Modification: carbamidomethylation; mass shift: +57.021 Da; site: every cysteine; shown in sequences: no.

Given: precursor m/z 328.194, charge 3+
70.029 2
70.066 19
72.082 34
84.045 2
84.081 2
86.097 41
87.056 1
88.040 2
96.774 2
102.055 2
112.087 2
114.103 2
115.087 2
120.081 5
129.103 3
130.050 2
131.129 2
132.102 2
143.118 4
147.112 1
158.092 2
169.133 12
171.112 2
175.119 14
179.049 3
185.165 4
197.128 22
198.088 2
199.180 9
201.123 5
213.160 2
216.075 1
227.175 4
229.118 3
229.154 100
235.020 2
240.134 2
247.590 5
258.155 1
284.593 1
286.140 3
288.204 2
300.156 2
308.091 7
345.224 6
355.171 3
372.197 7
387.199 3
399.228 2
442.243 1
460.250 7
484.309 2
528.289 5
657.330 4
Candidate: no reliable match

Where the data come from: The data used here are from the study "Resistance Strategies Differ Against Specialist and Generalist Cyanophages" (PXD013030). Conditions of this sample: organism: Synechococcus; treatment: cyanophage infection. Digested with trypsin. Acquired on Q Exactive with HCD.